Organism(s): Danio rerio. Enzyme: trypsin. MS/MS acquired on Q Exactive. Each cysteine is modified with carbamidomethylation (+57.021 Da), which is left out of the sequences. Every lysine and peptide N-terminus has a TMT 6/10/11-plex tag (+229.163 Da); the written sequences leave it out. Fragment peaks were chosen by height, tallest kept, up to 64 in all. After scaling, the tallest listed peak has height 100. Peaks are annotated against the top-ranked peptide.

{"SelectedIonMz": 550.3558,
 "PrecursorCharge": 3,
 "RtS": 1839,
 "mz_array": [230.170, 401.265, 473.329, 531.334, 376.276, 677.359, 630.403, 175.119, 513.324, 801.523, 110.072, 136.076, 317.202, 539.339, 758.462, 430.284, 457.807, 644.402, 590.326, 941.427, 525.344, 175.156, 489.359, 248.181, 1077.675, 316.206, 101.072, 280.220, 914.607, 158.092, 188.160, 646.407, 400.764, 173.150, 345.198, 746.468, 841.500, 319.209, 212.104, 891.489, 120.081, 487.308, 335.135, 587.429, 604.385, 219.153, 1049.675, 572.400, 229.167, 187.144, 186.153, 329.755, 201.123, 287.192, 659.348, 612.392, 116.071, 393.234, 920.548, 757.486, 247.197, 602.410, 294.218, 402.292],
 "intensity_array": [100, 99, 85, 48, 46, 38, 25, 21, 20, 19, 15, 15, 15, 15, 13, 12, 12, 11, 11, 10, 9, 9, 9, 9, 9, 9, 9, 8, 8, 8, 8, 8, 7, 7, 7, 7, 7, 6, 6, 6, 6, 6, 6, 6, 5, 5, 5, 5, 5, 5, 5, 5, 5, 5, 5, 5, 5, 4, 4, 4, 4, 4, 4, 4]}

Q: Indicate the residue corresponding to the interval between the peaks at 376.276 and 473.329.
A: Measured gap 97.053 versus residue mass 97.053: a match to proline (P).

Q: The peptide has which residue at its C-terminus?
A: Lysine [K].

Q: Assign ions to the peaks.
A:
imm(Y)	136.076
cleaved tag	230.170
b1^2	294.218
y1	376.276
b3^2	401.265
b4^2	457.807
y2	473.329
b5^2	539.339
y3	572.400
b1	587.429
b3	801.523
b4	914.607
a5	1049.675
b5	1077.675

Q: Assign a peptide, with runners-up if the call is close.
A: KVDIYVPK
Match confidence: 0.99
Another precursor seems to contribute: SITVQTISGTGSLR/3 at m/z 550.32, with y1 175.119, b2 430.284, b3 531.334, y6 590.326, b4 630.403, y7 677.359, b5 758.462, y9 891.489